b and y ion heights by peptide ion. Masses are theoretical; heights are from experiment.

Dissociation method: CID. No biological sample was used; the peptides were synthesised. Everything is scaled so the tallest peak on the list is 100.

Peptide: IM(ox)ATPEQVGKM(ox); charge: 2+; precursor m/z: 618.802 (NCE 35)
261.127, 21 <b2>; 294.148, 9 <y2>; 332.164, 13 <b3>; 351.170, 35 <y3>; 354.173, 3 <y6^2+>; 402.700, 3 <y7^2+>; 433.212, 42 <b4>; 450.238, 18 <y4>; 453.223, 6 <y8^2+>; 488.742, 5 <y9^2+>;
530.264, 5 <b5>; 536.279, 13 <b10^2+>; 562.260, 19 <y10^2+>; 578.297, 38 <y5>; 659.307, 5 <b6>; 707.339, 3 <y6>; 787.365, 10 <b7>; 804.392, 100 <y7>; 886.434, 24 <b8>; 905.440, 23 <y8>;
943.455, 6 <b9>; 976.477, 68 <y9>; 1071.550, 26 <b10>

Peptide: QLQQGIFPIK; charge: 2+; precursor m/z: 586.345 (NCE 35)
242.150, 7 <b2>; 260.197, 2 <y2>; 357.250, 71 <y3>; 370.208, 7 <b3>; 401.745, 2 <y7^2+>; 465.774, 8 <y8^2+>; 498.267, 3 <b4>; 504.318, 100 <y4>; 522.316, 3 <y9^2+>; 555.289, 2 <b5>;
617.402, 7 <y5>; 668.373, 12 <b6>; 674.424, 38 <y6>; 802.482, 26 <y7>; 815.441, 18 <b7>; 930.541, 25 <y8>; 1025.578, 8 <b9>

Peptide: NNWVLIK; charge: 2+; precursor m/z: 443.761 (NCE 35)
147.113, 27 <y1>; 229.093, 36 <b2>; 260.197, 27 <y2>; 373.281, 36 <y3>; 386.739, 22 <y6^2+>; 415.172, 31 <b3>; 472.349, 49 <y4>; 514.241, 16 <b4>; 627.325, 16 <b5>; 658.429, 100 <y5>;
740.409, 20 <b6>; 772.472, 9 <y6>

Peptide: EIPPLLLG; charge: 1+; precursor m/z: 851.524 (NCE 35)
550.324, 2 <b5>; 609.397, 100 <y6>; 663.408, 16 <b6>; 776.492, 27 <b7>

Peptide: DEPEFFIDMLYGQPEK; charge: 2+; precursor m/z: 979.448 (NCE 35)
373.208, 25 <y3>; 471.172, 3 <b4>; 483.242, 3 <y8^2+>; 501.267, 7 <y4>; 558.288, 21 <y5>; 618.241, 8 <b5>; 721.352, 35 <y6>; 765.309, 10 <b6>; 834.436, 12 <y7>; 857.413, 100 <y14^2+>;
878.393, 12 <b7>; 921.935, 2 <y15^2+>; 965.476, 10 <y8>; 993.420, 4 <b8>; 1080.503, 27 <y9>; 1124.460, 8 <b9>; 1193.587, 19 <y10>; 1237.545, 21 <b10>; 1340.656, 16 <y11>; 1400.608, 17 <b11>;
1457.629, 12 <b12>; 1487.724, 4 <y12>; 1585.688, 25 <b13>; 1713.819, 2 <y14>; 1811.783, 3 <b15>

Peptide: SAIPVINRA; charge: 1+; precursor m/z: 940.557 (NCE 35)
360.199, 2 <y3>; 369.213, 4 <b4>; 468.282, 9 <b5>; 473.283, 3 <y4>; 572.352, 3 <y5>; 581.366, 11 <b6>; 669.404, 20 <y6>; 695.409, 2 <b7>; 782.488, 6 <y7>; 851.510, 100 <b8>;
853.525, 4 <y8>

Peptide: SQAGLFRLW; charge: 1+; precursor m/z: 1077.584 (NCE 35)
318.181, 2 <y2>; 344.156, 1 <b4>; 457.241, 12 <b5>; 474.282, 7 <y3>; 604.309, 8 <b6>; 621.351, 6 <y4>; 734.435, 3 <y5>; 760.410, 100 <b7>; 791.456, 9 <y6>; 862.493, 13 <y7>;
873.494, 53 <b8>; 990.552, 3 <y8>

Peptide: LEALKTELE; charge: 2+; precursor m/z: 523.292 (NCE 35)
148.060, 1 <y1>; 243.134, 46 <b2>; 261.145, 5 <y2>; 314.171, 16 <b3>; 427.255, 10 <b4>; 449.766, 4 <b8^2+>; 466.750, 5 <y8^2+>; 491.235, 5 <y4>; 555.350, 2 <b5>; 619.330, 23 <y5>;
656.398, 3 <b6>; 732.414, 17 <y6>; 785.440, 11 <b7>; 803.451, 100 <y7>; 898.524, 25 <b8>; 932.494, 4 <y8>

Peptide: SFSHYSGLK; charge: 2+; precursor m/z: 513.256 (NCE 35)
147.113, 2 <y1>; 235.108, 14 <b2>; 260.197, 2 <y2>; 317.218, 8 <y3>; 322.140, 4 <b3>; 352.690, 22 <y6^2+>; 396.206, 100 <y7^2+>; 404.250, 14 <y4>; 459.199, 7 <b4>; 469.740, 18 <y8^2+>;
567.314, 36 <y5>; 622.262, 7 <b5>; 704.373, 28 <y6>; 709.294, 3 <b6>; 766.315, 4 <b7>; 791.405, 74 <y7>; 879.400, 17 <b8>